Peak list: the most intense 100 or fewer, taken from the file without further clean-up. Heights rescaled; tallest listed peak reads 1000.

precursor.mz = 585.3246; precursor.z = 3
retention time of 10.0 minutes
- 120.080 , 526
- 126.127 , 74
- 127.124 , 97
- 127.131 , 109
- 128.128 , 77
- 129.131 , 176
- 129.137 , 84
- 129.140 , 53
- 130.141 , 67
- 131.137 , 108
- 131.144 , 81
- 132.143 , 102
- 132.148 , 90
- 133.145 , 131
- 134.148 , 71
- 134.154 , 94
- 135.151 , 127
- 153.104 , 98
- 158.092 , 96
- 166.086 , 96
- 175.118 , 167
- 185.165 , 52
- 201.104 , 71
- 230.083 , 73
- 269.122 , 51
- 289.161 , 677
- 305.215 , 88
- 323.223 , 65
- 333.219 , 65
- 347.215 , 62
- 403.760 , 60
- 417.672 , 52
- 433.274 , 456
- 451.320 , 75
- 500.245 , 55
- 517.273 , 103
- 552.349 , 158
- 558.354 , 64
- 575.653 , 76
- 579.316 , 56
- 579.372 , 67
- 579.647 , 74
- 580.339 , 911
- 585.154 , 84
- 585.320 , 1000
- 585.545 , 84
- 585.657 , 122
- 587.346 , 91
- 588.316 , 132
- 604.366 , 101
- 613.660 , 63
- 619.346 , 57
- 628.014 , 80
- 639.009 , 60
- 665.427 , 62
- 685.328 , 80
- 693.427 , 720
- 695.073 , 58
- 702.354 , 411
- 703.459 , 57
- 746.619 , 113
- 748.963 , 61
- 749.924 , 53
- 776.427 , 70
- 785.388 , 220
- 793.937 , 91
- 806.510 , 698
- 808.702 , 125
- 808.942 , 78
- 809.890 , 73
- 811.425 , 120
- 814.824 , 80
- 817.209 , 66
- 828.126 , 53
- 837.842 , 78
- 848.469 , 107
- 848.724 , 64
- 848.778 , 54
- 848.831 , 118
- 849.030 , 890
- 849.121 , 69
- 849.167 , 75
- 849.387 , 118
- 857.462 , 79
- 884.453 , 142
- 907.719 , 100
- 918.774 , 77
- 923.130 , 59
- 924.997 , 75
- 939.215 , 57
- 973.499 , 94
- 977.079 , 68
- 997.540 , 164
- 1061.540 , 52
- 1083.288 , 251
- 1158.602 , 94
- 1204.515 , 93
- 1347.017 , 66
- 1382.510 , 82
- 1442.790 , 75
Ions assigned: 120.080 = imm(F) | 126.127 = reporter | 127.124 = reporter | 127.131 = reporter | 128.128 = reporter | 129.131 = reporter | 129.137 = reporter | 129.140 = reporter | 130.141 = reporter | 131.137 = reporter | 131.144 = reporter | 132.143 = reporter | 132.148 = reporter | 133.145 = reporter | 134.148 = reporter | 134.154 = reporter | 135.151 = reporter | 158.092 = y1-NH3 | 175.118 = y1 | 289.161 = y2 | 305.215 = tag ion | 433.274 = b1 | 500.245 = y4-NH3 | 517.273 = y4 | 552.349 = a2 | 579.316 = parent-H2O+++ | 579.647 = parent-NH3+++ | 580.339 = b2 | 588.316 = y5 | 665.427 = a3 | 685.328 = y6-NH3 | 693.427 = b3 | 702.354 = y6 | 785.388 = y7-CH4SO | 806.510 = b4 | 849.387 = y7 | 884.453 = y8-CH4SO | 997.540 = y9-CH4SO | 1061.540 = y9
Proposed peptides: {"(+304.21)-QFILVM(+15.99)NALDNR": "near certain, 99%"}
Chemical formula: C71[13C]7H129N19[15N]2O22S
Calculated mass: 1752.9517 Da
Mass error: +0.1 ppm
Explained intensity: 54%
Bonds covered: 10 of 11
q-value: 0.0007
Source protein: SUMO-activating enzyme subunit 2 (UBA2, Q9UBT2)
Species: Homo sapiens
Observed mass: 1752.952 Da
Order not shown by the fragments: L9-D10

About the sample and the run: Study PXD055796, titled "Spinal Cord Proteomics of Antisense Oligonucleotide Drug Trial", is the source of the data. The sample is from Homo sapiens. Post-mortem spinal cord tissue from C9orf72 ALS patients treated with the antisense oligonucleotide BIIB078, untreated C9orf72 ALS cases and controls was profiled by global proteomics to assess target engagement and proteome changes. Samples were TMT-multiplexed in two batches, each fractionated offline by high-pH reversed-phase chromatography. Sample details: run type: fraction series; material: spinal cord tissue; extract: high-pH reversed-phase peptide fraction; fraction: 24. The peptides come from proteins digested with trypsin. Setup: Orbitrap Astral, HCD.